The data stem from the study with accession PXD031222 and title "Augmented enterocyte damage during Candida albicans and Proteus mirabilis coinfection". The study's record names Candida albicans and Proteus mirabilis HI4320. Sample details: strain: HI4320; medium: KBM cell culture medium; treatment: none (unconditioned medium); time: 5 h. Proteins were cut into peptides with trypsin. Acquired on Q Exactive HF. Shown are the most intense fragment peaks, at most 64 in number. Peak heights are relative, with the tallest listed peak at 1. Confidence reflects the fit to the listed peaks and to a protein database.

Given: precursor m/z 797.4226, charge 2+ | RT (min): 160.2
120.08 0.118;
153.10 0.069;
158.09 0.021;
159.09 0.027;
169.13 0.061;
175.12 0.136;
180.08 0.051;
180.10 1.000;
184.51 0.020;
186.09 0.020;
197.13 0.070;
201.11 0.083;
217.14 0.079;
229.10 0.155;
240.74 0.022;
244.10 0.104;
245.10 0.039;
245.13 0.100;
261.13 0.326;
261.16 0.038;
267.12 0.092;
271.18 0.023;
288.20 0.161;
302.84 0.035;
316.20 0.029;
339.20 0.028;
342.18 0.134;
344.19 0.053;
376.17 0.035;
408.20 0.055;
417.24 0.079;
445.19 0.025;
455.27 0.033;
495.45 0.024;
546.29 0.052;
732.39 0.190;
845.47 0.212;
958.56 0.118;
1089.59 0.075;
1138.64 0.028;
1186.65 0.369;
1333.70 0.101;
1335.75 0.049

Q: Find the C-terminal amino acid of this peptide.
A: Arginine, R.

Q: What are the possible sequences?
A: IM(ox)FPMIISVEEIR 99%

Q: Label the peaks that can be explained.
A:
| m/z | ion |
|---|---|
| 1186.65 | y10 |
| 261.13 | b2 |
| 845.47 | y7 |
| 732.39 | y6 |
| 288.20 | y2 |
| 229.10 | int. PM |
| 175.12 | y1 |
| 342.18 | int. PMI |
| 120.08 | imm F |
| 958.56 | y8 |
| 1333.70 | y11 |
| 245.13 | int. FP |
| 201.11 | int. PM-CO |
| 217.14 | int. FP-CO |
| 417.24 | y3 |
| 1089.59 | y9 |
| 197.13 | b2-CH4SO |
| 408.20 | b3 |
| 344.19 | b3-CH4SO |
| 546.29 | y4 |
| 376.17 | int. FPM |
| 455.27 | int. PMII |
| 271.18 | y2-NH3 |
| 158.09 | y1-NH3 |

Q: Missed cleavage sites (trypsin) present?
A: Zero missed sites.

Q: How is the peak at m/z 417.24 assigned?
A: You are looking at y3 at m/z 417.24, which corresponds to the last 3 residues (EIR), charge 1+.

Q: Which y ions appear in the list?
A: y1, y2, y3, y4, y6, y7, y8, y9, y10 and y11.

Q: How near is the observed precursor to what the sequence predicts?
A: With a calculated m/z of 797.4226, the error comes to 0.0 ppm.